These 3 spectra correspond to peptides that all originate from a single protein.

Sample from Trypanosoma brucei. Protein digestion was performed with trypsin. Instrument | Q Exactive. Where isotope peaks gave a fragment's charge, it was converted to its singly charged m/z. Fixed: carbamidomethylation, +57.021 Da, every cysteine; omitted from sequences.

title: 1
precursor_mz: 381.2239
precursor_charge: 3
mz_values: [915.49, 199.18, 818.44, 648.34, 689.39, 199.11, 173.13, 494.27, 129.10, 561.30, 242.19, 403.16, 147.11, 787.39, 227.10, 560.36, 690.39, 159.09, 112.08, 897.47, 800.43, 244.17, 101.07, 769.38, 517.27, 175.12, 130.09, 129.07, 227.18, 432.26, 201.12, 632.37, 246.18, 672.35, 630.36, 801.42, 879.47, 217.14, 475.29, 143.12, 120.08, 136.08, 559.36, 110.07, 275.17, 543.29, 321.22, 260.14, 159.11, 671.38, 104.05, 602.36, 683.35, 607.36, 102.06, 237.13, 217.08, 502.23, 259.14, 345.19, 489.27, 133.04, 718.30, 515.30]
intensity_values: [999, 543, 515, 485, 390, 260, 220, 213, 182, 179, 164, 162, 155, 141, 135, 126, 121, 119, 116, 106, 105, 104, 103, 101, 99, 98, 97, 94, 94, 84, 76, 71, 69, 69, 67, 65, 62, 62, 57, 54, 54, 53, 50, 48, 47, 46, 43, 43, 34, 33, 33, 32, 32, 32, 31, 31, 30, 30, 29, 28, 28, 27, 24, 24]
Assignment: LLPESLRGEK, near certain, 99%
Matched peaks: 102.06: Imm-E; 129.10: y1-H2O; 130.09: y1-NH3; 147.11: y1; 173.13: SL-CO internal; 199.11: PE-CO internal; 199.18: a2; 201.12: SL internal; 217.08: ES internal; 227.10: PE internal; 227.18: b2; 489.27: y4; 602.36: y5; 671.38: y6-H2O; 689.39: y6; 800.43: y7-H2O; 801.42: y7-NH3; 818.44: y7; 897.47: y8-H2O; 915.49: y8

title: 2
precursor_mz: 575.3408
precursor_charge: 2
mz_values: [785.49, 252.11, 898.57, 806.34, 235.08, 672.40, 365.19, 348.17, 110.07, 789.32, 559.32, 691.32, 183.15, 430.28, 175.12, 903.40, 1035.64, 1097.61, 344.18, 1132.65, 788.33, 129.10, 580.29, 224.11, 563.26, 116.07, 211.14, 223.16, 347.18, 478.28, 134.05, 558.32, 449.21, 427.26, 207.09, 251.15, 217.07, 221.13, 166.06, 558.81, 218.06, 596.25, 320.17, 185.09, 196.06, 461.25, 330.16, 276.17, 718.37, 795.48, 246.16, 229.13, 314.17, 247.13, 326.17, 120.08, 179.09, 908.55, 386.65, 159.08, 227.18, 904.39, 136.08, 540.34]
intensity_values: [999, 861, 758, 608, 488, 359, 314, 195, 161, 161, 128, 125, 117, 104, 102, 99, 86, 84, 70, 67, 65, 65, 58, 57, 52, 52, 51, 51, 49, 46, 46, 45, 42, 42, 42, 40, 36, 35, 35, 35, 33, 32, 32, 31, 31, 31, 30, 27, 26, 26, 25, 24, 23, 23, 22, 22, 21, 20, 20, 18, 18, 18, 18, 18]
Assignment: NHIIIEAIAR, near certain, 99%
Matched peaks: 110.07: Imm-H; 175.12: y1; 223.16: HI-CO internal; 224.11: a2; 227.18: II internal; 229.13: y2-NH3; 235.08: b2-NH3; 246.16: y2; 251.15: HI internal; 252.11: b2; 314.17: IEA internal; 347.18: b3-H2O; 348.17: b3-NH3; 365.19: b3; 427.26: IIEA internal; 430.28: y4; 461.25: b4-NH3; 478.28: b4; 559.32: y5; 672.40: y6; 785.49: y7; 898.57: y8; 1035.64: y9

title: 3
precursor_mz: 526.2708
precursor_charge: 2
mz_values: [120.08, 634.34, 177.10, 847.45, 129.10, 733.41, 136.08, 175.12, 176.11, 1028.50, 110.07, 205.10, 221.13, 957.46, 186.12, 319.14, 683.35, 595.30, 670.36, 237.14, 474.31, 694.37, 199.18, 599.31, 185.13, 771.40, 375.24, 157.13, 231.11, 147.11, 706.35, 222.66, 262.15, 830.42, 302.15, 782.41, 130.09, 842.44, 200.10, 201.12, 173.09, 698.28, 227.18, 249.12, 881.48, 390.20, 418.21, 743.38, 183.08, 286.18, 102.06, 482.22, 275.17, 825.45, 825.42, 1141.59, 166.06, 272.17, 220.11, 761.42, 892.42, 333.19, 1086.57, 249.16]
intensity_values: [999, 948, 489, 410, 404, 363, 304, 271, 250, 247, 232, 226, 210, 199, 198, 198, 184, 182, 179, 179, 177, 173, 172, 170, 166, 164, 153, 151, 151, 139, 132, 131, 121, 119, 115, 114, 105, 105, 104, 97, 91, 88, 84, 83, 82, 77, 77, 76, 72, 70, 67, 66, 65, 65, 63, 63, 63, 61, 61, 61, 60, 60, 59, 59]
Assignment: GFNVCVISR, near certain, 99%
Matched peaks: 120.08: Imm-F; 175.12: y1; 177.10: a2; 201.12: IS internal; 205.10: b2; 262.15: y2; 319.14: b3; 375.24: y3; 418.21: b4; 634.34: y5; 733.41: y6; 830.42: y7-NH3; 847.45: y7

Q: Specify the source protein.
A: Short-chain dehydrogenase, putative (Tb05.30H13.140, Q57VE2).

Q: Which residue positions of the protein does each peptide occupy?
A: GFNVCVISR (70-78), NHIIIEAIAR (274-283), LLPESLRGEK (284-293).

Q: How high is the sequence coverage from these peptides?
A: 9%, that is 29 of 311 residues.